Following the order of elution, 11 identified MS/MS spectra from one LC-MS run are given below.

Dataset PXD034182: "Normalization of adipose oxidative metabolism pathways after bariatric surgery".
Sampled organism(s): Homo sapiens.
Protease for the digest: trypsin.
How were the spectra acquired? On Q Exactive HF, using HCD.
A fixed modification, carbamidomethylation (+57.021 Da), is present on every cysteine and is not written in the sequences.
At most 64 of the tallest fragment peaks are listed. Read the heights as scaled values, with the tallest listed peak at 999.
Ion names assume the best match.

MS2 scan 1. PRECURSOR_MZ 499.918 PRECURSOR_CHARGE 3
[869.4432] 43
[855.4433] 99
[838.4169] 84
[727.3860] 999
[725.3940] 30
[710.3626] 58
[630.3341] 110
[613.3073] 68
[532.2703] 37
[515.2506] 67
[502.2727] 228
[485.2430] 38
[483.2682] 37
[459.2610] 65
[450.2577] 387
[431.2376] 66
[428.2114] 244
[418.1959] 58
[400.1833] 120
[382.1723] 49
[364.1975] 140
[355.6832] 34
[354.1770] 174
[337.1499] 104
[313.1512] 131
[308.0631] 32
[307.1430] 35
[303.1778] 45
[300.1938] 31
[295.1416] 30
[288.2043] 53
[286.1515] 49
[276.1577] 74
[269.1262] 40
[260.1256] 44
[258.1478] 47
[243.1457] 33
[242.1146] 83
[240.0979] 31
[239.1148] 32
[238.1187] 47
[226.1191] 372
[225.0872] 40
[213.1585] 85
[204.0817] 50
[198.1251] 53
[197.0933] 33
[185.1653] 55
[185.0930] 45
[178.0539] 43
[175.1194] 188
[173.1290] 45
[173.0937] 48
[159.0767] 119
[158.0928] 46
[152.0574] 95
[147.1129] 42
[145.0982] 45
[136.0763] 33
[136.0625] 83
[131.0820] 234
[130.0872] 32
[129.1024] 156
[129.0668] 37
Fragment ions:
- a2, 131.08
- int AT-CO, 145.10
- y1-NH3, 158.09
- b2, 159.08
- int AT, 173.09
- y1, 175.12
- int SP, 185.09
- int PQ-CO, 198.13
- int PQ, 226.12
- b3-H2O, 242.11
- b3, 260.13
- y2-NH3, 286.15
- y2, 303.18
- b4-H2O, 313.15
- int PQQ, 354.18
- y6-NH3²⁺, 355.68
- y6²⁺, 364.20
- b5-H2O, 400.18
- b5, 418.20
- y3, 431.24
- y4-NH3, 485.24
- y4, 502.27
- b6, 515.25
- y9-NH3²⁺, 532.27
- y5-NH3, 613.31
- y5, 630.33
- y6-NH3, 710.36
- y6, 727.39
- y7-NH3, 838.42
- y7, 855.44
Potential peptides:
1. SATASPQQPQAQQR, 99%
Chemical formula: C60H100N22O23 | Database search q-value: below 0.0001

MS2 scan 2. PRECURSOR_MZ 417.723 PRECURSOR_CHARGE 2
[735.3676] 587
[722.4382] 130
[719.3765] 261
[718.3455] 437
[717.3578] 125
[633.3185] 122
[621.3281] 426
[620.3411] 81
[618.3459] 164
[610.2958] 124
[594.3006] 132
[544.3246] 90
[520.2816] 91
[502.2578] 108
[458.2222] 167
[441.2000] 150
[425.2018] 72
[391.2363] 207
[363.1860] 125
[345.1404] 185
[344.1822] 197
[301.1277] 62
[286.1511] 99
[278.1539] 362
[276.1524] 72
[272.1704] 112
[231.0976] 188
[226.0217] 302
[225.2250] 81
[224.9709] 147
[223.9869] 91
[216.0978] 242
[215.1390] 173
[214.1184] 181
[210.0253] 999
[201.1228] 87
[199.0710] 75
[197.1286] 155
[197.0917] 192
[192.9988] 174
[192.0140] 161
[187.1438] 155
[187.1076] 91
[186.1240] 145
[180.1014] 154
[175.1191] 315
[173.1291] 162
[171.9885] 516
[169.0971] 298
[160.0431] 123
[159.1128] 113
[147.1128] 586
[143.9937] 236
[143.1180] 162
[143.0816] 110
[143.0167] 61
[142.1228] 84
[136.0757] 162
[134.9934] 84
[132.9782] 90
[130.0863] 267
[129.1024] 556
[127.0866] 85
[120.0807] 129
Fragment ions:
- y1-H2O, 129.10
- y1-NH3, 130.09
- y1, 147.11
- a2, 186.12
- b2-NH3, 197.09
- b2, 214.12
- y2, 278.15
- int TEL, 344.18
- int NTE, 345.14
- y3, 391.24
- int NTEL, 458.22
- y4, 520.28
- y5, 621.33
- y6-H2O, 717.36
- y6-NH3, 718.35
- y6, 735.37
Potential peptides:
1. VNTELMK, 99%
Chemical formula: C35H63N9O12S | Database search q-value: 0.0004

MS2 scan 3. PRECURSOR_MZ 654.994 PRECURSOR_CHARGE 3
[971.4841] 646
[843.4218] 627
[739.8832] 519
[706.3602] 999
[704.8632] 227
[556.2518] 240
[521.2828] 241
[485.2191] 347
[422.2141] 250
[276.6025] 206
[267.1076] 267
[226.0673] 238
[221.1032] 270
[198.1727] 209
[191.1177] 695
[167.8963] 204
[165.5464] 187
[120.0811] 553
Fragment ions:
- Imm-F, 120.08
- a2, 191.12
- int EH, 267.11
- y7²⁺, 422.21
- b4, 485.22
- y4, 521.28
- b5, 556.25
- y6, 706.36
- y13²⁺, 739.88
- y7, 843.42
- y8, 971.48
Potential peptides:
1. AFEHAVSHLQHGQFQAR, 90%
Chemical formula: C87H127N29O24 | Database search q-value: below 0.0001

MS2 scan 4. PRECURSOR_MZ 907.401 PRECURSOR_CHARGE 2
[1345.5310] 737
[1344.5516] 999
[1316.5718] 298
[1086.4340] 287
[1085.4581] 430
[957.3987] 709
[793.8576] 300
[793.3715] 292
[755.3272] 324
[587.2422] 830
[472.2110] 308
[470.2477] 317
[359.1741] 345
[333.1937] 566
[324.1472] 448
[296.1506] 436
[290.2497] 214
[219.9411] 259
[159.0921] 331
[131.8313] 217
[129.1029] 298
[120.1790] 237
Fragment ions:
- y1-H2O, 129.10
- Imm-W, 159.09
- int HW-CO, 296.15
- int HW, 324.15
- y2, 333.19
- y3, 470.25
- b4, 472.21
- b5, 587.24
- b7, 755.33
- y13²⁺, 793.37
- b9, 957.40
- b10, 1085.46
- b12, 1344.55
Potential peptides:
1. (ac)-ADSRDPASDQMQHWK, 99%
Chemical formula: C75H112N24O27S | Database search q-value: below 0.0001

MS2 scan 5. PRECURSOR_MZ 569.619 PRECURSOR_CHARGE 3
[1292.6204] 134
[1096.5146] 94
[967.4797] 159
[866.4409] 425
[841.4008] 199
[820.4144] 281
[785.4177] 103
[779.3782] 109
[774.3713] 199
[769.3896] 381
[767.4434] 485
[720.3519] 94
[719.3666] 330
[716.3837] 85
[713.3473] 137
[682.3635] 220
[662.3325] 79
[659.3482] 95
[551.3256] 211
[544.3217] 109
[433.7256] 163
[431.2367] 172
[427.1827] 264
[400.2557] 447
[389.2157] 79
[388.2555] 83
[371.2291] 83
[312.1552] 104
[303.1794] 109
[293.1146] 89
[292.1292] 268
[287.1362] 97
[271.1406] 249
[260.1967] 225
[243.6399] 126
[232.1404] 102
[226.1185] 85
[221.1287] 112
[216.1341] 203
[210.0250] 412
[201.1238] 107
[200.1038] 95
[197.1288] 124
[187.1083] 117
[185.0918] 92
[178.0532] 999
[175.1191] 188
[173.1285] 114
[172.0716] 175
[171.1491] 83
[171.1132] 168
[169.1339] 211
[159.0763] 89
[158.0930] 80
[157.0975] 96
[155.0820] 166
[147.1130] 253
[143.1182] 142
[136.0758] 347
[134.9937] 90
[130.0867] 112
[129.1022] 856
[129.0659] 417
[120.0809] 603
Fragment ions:
- b2, 129.07
- y1-H2O, 129.10
- y1-NH3, 130.09
- Imm-Y, 136.08
- y1, 147.11
- b3, 200.10
- y2, 260.20
- b4, 287.14
- int PVD, 312.16
- y3-NH3, 371.23
- y3, 388.26
- int PVDD, 427.18
- y7²⁺, 433.73
- y4, 551.33
- y5, 682.36
- y6, 769.39
- b9, 841.40
- y7, 866.44
- y9, 1096.51
- y11, 1292.62
Potential peptides:
1. GAASKPVDDPSMYQLK, 99%
Chemical formula: C74H119N19O25S | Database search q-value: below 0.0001

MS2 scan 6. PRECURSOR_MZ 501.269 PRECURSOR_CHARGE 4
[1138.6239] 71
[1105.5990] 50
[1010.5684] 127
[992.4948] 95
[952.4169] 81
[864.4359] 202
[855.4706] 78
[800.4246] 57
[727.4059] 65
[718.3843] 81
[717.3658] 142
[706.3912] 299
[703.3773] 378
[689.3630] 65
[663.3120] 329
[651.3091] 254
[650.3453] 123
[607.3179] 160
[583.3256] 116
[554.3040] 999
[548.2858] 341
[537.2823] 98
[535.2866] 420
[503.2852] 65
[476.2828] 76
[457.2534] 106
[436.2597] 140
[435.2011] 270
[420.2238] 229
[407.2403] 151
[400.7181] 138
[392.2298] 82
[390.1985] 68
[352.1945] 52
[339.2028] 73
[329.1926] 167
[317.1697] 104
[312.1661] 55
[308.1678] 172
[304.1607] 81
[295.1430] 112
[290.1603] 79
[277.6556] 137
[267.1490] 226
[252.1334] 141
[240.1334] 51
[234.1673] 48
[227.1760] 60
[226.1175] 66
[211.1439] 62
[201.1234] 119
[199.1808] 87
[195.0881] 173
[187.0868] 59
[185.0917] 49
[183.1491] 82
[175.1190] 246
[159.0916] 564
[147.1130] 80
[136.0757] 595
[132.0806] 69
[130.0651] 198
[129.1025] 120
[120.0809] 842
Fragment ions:
- Imm-F, 120.08
- Imm-Y, 136.08
- y1, 175.12
- int PL-CO, 183.15
- b2, 185.09
- int PL, 211.14
- int PQ, 226.12
- int PPG, 252.13
- y5²⁺, 277.66
- y3-NH3, 312.17
- y3, 329.19
- int PLQ, 339.20
- int PPGPA, 420.22
- y4, 457.25
- int PAPPL, 476.28
- b6, 535.29
- y5-NH3, 537.28
- y5, 554.30
- int PPLQF, 583.33
- y11²⁺, 650.35
- b8, 703.38
- y6, 717.37
- b9, 800.42
- y7, 864.44
- y8, 992.49
- b11, 1010.57
- b12, 1138.62
Potential peptides:
1. SPVPPGPAPPLQFYPQGPR, 98%
Chemical formula: C95H140N24O24 | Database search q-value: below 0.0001

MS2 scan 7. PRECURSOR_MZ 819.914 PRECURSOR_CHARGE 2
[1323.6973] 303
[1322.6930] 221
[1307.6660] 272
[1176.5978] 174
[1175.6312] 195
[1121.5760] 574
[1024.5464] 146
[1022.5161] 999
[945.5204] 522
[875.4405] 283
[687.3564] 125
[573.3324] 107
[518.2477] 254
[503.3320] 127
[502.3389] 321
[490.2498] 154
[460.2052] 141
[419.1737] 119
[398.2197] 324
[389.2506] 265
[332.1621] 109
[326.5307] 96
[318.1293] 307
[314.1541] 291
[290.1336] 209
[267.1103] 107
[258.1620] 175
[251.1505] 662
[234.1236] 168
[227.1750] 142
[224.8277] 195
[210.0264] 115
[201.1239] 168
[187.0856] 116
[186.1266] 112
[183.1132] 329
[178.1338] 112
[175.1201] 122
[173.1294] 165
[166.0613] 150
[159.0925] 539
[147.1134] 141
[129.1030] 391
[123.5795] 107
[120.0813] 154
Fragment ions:
- Imm-F, 120.08
- y1-H2O, 129.10
- y1, 147.11
- Imm-W, 159.09
- a2, 173.13
- b2-H2O, 183.11
- b2, 201.12
- int MW-CO, 290.13
- b3-H2O, 314.15
- int MW, 318.13
- b3, 332.16
- y4, 389.25
- int TMW, 419.17
- a4, 490.25
- y5, 502.34
- b4, 518.25
- y8, 875.44
- y9, 1022.52
- y10, 1121.58
- y11, 1307.67
Potential peptides:
1. VTMWVFEEDIGGKK, 99%
Chemical formula: C75H115N17O22S | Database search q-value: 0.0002

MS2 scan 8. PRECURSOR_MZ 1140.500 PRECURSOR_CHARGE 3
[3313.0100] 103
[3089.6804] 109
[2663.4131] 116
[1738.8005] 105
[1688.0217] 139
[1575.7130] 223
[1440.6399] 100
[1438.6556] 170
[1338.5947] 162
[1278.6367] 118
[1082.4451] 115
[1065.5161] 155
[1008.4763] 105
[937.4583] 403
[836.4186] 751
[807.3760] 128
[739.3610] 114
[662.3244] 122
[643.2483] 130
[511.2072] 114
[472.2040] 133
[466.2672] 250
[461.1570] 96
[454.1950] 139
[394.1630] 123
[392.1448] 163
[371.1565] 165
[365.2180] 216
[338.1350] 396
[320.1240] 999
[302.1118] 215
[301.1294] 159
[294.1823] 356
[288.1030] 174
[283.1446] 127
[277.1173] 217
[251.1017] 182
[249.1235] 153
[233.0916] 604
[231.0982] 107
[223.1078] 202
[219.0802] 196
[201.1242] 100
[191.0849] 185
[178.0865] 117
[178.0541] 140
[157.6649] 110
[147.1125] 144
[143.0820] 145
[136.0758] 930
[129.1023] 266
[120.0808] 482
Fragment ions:
- Imm-F, 120.08
- y1-H2O, 129.10
- Imm-Y, 136.08
- y1, 147.11
- int SM-CO, 191.08
- int TV, 201.12
- int SM, 219.08
- a2, 223.11
- int TE, 231.10
- b2-H2O, 233.09
- int FE-CO, 249.12
- b2, 251.10
- int FE, 277.12
- y2, 294.18
- int YH, 301.13
- b3-H2O, 320.12
- b3, 338.14
- y3, 365.22
- int PSGE, 371.16
- int FED, 392.14
- int TEY, 394.16
- int YHC, 461.16
- y4, 466.27
- int PSGET, 472.20
- int HCNV, 511.21
- y7, 739.36
- y8, 836.42
- y9, 937.46
- y10, 1065.52
- y12, 1278.64
- y13, 1438.66
- y14, 1575.71
- y15, 1738.80
Potential peptides:
1. YSSMFEDDTVTEYIYHCNVQTPSGETAFK, 99%
Chemical formula: C150H215N35O53S2 | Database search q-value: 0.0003

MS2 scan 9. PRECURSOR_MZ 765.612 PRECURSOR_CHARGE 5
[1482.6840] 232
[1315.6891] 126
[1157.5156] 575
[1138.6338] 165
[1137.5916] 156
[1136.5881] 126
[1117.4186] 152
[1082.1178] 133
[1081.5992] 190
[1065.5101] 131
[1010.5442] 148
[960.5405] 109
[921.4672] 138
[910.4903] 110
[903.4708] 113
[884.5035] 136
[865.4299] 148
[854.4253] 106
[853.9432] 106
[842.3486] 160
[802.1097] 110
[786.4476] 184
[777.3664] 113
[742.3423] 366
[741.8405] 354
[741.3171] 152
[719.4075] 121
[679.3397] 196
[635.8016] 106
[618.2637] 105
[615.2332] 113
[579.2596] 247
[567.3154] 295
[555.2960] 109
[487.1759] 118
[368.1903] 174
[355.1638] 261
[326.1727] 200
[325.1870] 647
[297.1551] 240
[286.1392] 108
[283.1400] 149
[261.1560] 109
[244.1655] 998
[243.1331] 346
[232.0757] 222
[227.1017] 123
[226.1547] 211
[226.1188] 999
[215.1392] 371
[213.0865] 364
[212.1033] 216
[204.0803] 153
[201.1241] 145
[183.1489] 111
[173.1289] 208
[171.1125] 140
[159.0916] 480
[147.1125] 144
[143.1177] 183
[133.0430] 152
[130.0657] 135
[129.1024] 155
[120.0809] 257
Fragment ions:
- y1-H2O, 129.10
- Imm-C(cam), 133.04
- y1, 147.11
- Imm-W, 159.09
- a2, 215.14
- y2-H2O, 226.15
- b2, 243.13
- y2, 244.17
- int PQV, 325.19
- int VPE, 326.17
- b5, 567.32
- int PQVPEQ, 679.34
- int PEQWAE, 741.32
- y22³⁺, 802.11
- b8, 921.47
- y9, 1010.54
- y20²⁺, 1081.60
- y12, 1315.69
Potential peptides:
1. LEPQVPEQWAELELIVQRPGPVPAHSLCGHLVPK, 90%
Chemical formula: C174H275N47O48S | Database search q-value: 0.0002

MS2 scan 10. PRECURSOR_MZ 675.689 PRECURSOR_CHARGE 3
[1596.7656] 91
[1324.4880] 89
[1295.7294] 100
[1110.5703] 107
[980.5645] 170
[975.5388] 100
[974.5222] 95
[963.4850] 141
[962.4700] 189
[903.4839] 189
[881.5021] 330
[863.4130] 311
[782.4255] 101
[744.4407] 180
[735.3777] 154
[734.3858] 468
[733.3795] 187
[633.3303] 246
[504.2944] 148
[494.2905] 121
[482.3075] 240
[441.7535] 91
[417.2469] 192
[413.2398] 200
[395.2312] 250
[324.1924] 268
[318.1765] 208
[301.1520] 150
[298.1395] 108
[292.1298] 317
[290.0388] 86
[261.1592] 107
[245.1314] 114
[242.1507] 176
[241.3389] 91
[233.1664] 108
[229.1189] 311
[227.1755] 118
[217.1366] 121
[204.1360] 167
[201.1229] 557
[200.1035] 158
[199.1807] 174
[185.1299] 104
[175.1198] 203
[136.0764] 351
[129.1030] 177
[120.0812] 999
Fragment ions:
- Imm-F, 120.08
- y1-H2O, 129.10
- Imm-Y, 136.08
- int IA, 185.13
- a2, 201.12
- y2, 204.14
- b2, 229.12
- int LF-CO, 233.17
- int QL, 242.15
- int LF, 261.16
- int YQ, 292.13
- y3-NH3, 301.15
- y3, 318.18
- b3-H2O, 324.19
- b4-H2O, 395.23
- b4, 413.24
- y4, 417.25
- b5-H2O, 494.29
- y6, 633.33
- y8, 863.41
- y9, 962.47
Potential peptides:
1. EVIAVYQLFVETTDVNGK, 90%
Chemical formula: C92H145N21O30 | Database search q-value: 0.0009

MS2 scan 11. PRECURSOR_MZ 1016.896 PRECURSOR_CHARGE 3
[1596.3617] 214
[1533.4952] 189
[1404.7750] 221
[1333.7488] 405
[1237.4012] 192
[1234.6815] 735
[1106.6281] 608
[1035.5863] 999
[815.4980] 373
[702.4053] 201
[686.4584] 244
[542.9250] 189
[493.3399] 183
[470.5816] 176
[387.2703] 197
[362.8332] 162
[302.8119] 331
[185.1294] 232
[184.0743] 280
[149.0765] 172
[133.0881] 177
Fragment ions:
- b2, 185.13
- y3, 387.27
- y6, 686.46
- y7, 815.50
- y9, 1035.59
- y10, 1106.63
- y11, 1234.68
- y12, 1333.75
- y13, 1404.78
Potential peptides:
1. IAIFGATGQTGLTTLAQAVQAGYEVTVLVR, 90%
Chemical formula: C137H226N36O42 | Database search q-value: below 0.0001